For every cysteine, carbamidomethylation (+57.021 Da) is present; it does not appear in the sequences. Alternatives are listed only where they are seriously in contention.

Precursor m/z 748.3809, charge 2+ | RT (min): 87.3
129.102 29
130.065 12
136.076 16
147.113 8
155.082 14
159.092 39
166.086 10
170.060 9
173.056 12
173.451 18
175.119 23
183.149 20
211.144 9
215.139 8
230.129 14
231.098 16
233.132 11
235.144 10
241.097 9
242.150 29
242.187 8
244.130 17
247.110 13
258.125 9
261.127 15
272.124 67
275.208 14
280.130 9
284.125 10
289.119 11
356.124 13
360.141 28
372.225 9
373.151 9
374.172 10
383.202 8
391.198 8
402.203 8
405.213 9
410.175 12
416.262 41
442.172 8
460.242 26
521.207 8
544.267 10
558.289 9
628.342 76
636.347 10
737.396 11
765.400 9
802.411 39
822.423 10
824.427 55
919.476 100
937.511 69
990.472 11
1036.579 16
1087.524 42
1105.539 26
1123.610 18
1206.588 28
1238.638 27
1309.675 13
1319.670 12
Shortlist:
  WADSVISTGLQYR (0.99)
Modified residues: none
Formula: C67H102N18O21
Share of listed intensity explained: 27%
Cleavages seen: 9 of 12
Species: Fusobacterium nucleatum
Ion assignments:
129.102 29 ?
130.065 12 ?
136.076 16 imm. Y
147.113 8 ?
155.082 14 ?
159.092 39 imm. W
166.086 10 ?
170.060 9 ?
173.056 12 ?
173.451 18 ?
175.119 23 y_1
183.149 20 ?
211.144 9 ?
215.139 8 ?
230.129 14 a_2
231.098 16 ?
233.132 11 ?
235.144 10 ?
241.097 9 ?
242.150 29 ?
242.187 8 ?
244.130 17 ?
247.110 13 ?
258.125 9 b_2
261.127 15 ?
272.124 67 ?
275.208 14 ?
280.130 9 ?
284.125 10 ?
289.119 11 ?
356.124 13 ?
360.141 28 ?
372.225 9 ?
373.151 9 b_3
374.172 10 ?
383.202 8 ?
391.198 8 ?
402.203 8 ?
405.213 9 internal-LQY
410.175 12 ?
416.262 41 ?
442.172 8 b_4-H2O
460.242 26 ?
521.207 8 ?
544.267 10 ?
558.289 9 ?
628.342 76 ?
636.347 10 y_5
737.396 11 y_6
765.400 9 ?
802.411 39 ?
822.423 10 ?
824.427 55 y_7
919.476 100 ?
937.511 69 y_8
990.472 11 ?
1036.579 16 y_9
1087.524 42 ?
1105.539 26 ?
1123.610 18 y_10
1206.588 28 ?
1238.638 27 y_11
1309.675 13 y_12
1319.670 12 ?
Looks chimeric with: DGVIQYVM[+15.9949]LTGEPGHPDAVAR (3+, m/z 747.70): 173.056 -> b_2, 272.124 -> b_3, 416.262 -> y_4, 628.342 -> y_6, 765.400 -> y_7, 822.423 -> y_8, 919.476 -> y_9, 1105.539 -> y_11, 1206.588 -> y_12, 1319.670 -> y_13

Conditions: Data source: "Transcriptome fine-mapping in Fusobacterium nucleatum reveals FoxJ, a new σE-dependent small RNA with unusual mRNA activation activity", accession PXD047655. Sample: Fusobacterium nucleatum subsp. nucleatum ATCC 23726. Sample details: strain: ATCC 23726; material: cells; genome: NZ_CP028109.1. Digestion was done with trypsin. Fragment spectra were generated by HCD and measured on Orbitrap Fusion.